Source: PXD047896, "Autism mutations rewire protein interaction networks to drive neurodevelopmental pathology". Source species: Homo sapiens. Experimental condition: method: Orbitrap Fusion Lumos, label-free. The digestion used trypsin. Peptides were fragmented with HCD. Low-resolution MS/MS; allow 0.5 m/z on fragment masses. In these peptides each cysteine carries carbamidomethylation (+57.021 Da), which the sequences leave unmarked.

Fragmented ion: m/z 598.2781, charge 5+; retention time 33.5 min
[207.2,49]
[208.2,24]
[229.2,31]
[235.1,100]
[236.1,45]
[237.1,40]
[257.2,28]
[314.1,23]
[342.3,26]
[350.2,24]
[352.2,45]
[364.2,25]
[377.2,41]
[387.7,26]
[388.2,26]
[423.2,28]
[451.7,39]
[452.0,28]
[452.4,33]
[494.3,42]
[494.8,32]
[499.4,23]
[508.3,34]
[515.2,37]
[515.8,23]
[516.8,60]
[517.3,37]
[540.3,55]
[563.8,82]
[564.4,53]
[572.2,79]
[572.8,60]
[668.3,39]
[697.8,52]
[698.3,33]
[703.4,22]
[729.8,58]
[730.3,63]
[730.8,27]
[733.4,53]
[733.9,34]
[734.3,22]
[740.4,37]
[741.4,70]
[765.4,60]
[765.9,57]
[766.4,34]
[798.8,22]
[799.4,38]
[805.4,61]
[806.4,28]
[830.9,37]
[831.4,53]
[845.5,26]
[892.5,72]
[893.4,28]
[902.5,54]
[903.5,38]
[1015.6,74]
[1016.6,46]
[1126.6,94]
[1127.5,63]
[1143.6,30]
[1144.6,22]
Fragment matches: 377.2 [y_3], 540.3 [y_4], 668.3 [y_5], 729.8 [b_14(2+) or y_12(2+)], 765.4 [y_13(2+) or b_15(2+)], 805.4 [y_6], 806.4 [y_6 13C], 830.9 [y_14(2+)], 892.5 [y_7], 893.4 [y_7 13C], 1015.6 [y_18(2+)], 1126.6 [y_9], 1127.5 [y_9 13C]
Top candidate: LAPSFSFHAAGLQMAGQM[+15.9949]PHSHQYSDR
Estimated probability: 0.98
Theoretical neutral mass: 2986.3603 Da
Mass error: -2.1 ppm
Intensity explained: 26%
Bond coverage: 8 of 26
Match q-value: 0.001
Organism: Homo sapiens
Neutral mass: 2986.354 Da
Stretches of unproven order: L1-A9, A10-Q13, M14-M18, P19-H20, S25-R27